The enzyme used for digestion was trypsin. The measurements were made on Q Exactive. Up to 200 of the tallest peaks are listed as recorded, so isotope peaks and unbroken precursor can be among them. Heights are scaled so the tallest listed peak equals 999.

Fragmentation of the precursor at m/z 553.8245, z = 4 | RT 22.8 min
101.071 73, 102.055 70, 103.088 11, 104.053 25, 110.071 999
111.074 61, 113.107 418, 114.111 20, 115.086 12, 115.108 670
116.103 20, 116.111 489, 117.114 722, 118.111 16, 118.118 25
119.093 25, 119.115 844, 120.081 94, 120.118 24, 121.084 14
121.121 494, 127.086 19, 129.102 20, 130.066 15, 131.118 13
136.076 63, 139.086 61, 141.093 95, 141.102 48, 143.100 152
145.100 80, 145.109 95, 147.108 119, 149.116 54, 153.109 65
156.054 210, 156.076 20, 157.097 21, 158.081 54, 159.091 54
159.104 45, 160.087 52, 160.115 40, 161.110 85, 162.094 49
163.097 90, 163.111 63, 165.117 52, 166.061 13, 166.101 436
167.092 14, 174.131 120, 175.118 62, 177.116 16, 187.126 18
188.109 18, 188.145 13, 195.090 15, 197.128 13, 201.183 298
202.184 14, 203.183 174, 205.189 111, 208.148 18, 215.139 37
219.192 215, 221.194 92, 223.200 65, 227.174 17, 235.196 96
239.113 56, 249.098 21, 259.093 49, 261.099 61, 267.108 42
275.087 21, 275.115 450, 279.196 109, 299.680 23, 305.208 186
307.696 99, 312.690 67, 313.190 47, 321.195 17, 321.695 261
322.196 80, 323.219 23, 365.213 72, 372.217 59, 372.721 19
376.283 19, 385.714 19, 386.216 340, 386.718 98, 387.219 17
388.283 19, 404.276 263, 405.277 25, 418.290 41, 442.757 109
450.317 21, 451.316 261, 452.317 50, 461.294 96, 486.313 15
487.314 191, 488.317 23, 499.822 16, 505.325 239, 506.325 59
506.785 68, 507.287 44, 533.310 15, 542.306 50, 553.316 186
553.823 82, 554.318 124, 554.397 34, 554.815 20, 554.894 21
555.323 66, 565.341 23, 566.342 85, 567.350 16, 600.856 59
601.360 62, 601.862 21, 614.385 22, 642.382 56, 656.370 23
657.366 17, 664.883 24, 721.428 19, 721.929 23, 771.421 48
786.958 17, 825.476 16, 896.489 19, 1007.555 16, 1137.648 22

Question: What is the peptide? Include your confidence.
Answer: (+304.21)-VTHELQAMK(+304.21)DK(+304.21) (very high)

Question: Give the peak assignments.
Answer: 101.071 Q immonium, 102.055 E immonium, 104.053 M immonium, 110.071 H immonium, 111.074 H immonium iso1, 113.107 reporter ion, 114.111 reporter ion, 115.108 reporter ion, 116.103 reporter ion, 116.111 reporter ion, 117.114 reporter ion, 118.111 reporter ion, 118.118 reporter ion, 119.115 reporter ion, 120.118 reporter ion, 121.121 reporter ion, 305.208 intact tag, 312.690 b3-18^2, 313.190 b3-18^2 iso1, 321.695 b3^2, 322.196 b3^2 iso1, 376.283 a1, 386.216 b4^2, 386.718 b4^2 iso1, 387.219 b4^2 iso2, 404.276 b1, 405.277 b1 iso1, 442.757 b5^2, 451.316 y1, 452.317 y1 iso1, 487.314 b2-18, 488.317 b2-18 iso1, 499.822 y3^2, 505.325 b2, 506.325 b2 iso1, 506.785 b6^2, 507.287 b6^2 iso1, 542.306 b7^2, 553.823 p^4, 565.341 y4^2, 566.342 y2, 567.350 y2 iso1, 600.856 y5^2, 601.360 y5^2 iso1, 601.862 y5^2 iso2, 614.385 a3, 642.382 b3, 656.370 y6-17^2, 664.883 y6^2, 721.428 y7^2, 721.929 y7^2 iso1, 771.421 b4, 896.489 y10-17^2